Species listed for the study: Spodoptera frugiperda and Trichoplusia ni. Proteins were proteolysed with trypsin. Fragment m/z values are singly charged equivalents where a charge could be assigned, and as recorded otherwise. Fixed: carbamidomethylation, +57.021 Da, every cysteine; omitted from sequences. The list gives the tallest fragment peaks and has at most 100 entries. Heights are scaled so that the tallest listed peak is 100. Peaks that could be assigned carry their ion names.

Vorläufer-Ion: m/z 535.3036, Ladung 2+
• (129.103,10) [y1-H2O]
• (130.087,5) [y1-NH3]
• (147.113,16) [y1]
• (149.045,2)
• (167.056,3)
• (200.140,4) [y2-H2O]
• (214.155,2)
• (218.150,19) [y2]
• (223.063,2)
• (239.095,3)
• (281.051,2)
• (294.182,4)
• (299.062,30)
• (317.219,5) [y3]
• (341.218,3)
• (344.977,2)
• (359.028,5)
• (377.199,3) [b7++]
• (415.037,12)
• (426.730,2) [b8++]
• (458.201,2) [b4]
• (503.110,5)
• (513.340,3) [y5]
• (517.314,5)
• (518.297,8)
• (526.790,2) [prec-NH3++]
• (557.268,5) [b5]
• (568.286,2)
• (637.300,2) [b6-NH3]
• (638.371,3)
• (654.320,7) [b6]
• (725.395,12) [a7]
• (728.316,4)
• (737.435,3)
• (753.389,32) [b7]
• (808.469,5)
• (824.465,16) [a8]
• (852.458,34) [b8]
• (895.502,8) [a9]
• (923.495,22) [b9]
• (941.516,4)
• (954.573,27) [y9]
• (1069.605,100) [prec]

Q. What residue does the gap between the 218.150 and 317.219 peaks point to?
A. Spacing 99.069 -> valine (V), residue mass 99.068.

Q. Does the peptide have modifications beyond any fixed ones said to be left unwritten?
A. Modifications to report: none.

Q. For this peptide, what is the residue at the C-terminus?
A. Lysine, i.e. K.

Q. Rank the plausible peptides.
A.
1. DGERVPVVAK (prob. 99%)

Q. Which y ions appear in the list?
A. y1, y2, y3, y5 and y9.

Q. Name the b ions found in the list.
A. b4, b5, b6, b7, b8 and b9.

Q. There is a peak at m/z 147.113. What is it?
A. Peak m/z 147.113 -> y1: the last residue (K), charge 1+.

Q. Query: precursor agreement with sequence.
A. By calculation the m/z is 535.3037, which means an error of -0.1 ppm.